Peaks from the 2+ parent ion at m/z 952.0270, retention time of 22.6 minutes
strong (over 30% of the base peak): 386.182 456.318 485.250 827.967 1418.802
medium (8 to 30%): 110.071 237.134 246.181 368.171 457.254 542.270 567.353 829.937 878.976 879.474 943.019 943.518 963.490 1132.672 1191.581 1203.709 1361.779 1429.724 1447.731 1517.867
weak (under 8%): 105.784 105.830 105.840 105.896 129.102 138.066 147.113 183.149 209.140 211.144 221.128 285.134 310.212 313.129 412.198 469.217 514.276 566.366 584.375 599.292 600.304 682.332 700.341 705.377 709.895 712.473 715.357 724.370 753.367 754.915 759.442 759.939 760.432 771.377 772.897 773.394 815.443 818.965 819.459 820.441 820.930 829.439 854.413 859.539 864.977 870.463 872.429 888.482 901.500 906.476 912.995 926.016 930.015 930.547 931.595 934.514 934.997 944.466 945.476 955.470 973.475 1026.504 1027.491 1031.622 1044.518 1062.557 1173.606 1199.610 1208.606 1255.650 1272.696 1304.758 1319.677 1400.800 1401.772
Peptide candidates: {"TFHVGGTATTAFKQPIVK": 0.99}
Modified residues: none
Theoretical neutral mass: 1902.0363 Da
Share of listed intensity explained: 85%
Bonds covered: 17 of 17
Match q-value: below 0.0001
From protein: DNA-directed RNA polymerase subunit beta' (rpoC, B2UQY1)
Precursor neutral mass: 1902.039 Da
Order taken from the database: none
Identified fragments:
* 110.07 = immonium H
* 129.10 = y1-H2O
* 147.11 = y1
* 183.15 = internal PI-CO
* 209.14 = internal HV-CO
* 211.14 = internal PI
* 221.13 = a2
* 237.13 = internal HV
* 246.18 = y2
* 285.13 = internal FH
* 310.21 = internal PIV
* 368.17 = b3-H2O
* 386.18 = b3
* 456.32 = y4
* 457.25 = a4
* 485.25 = b4
* 514.28 = a5
* 542.27 = b5
* 567.35 = y5-NH3
* 584.38 = y5
* 599.29 = b6
* 682.33 = b7-H2O
* 700.34 = b7
* 712.47 = y6
* 724.37 = b14^2
* 753.37 = b8-H2O
* 759.44 = y15^2
* 759.94 = y15^2 iso1
* 771.38 = b8
* 772.90 = b15^2
* 773.39 = b15^2 iso1
* 818.97 = y16-H2O^2
* 819.46 = y16-NH3^2
* 820.93 = b16-NH3^2
* 827.97 = y16^2
* 829.44 = b16^2
* 829.94 = b16^2 iso1
* 854.41 = b9-H2O
* 859.54 = y7
* 870.46 = b17-NH3^2
* 872.43 = b9
* 878.98 = b17^2
* 879.47 = b17^2 iso1
* 901.50 = y17^2
* 943.02 = prec-H2O^2
* 943.52 = prec-NH3^2
* 945.48 = a10
* 955.47 = b10-H2O
* 973.48 = b10
* 1026.50 = b11-H2O
* 1031.62 = y9
* 1044.52 = b11
* 1132.67 = y10
* 1191.58 = b12
* 1203.71 = y11
* 1304.76 = y12
* 1319.68 = b13
* 1361.78 = y13
* 1400.80 = y14-H2O
* 1401.77 = y14-NH3
* 1418.80 = y14
* 1429.72 = b14-H2O
* 1447.73 = b14
* 1517.87 = y15

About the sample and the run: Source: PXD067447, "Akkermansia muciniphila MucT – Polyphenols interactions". Sample species: Akkermansia muciniphila ATCC BAA-835. Experimental condition: strain: MucT (ATCC BAA-835); material: cells; medium: basal medium; treatment: vehicle control; time: 12 h. The peptides come from proteins digested with trypsin. MS instrument: Orbitrap Exploris 480 | fragmentation: HCD.